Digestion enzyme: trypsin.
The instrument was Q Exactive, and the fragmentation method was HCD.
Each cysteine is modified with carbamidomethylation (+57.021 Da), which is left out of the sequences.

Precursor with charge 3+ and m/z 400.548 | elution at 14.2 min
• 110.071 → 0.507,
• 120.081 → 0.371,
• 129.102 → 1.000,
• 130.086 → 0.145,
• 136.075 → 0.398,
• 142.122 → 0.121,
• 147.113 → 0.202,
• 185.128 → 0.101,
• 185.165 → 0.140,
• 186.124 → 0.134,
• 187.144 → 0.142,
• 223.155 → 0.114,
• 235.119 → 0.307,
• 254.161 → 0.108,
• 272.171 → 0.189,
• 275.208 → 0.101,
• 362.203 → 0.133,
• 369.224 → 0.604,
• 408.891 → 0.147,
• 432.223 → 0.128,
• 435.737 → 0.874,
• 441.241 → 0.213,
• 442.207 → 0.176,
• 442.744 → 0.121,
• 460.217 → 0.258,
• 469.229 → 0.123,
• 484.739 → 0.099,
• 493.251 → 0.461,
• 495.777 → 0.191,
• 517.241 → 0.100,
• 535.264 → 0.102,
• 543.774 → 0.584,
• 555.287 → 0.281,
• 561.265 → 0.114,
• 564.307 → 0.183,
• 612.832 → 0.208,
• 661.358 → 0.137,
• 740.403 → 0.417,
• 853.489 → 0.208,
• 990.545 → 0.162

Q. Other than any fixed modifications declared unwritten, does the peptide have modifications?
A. Modifications to report: none.

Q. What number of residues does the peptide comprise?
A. Residues: 10.

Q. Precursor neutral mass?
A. 1198.622 Da, which is the difference m/z − 1.00728 multiplied by 3.

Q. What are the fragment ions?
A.
m/z 272.171: y2
m/z 362.203: y6^2
m/z 435.737: y7^2
m/z 493.251: y8^2
m/z 543.774: y9^2
m/z 254.161: y2-H2O
m/z 484.739: y8-NH3^2
m/z 535.264: y9-NH3^2
m/z 187.144: a2
m/z 110.071: Imm-H
m/z 120.081: Imm-F

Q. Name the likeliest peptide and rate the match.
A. LTDFGHTRPR
Certainty: near certain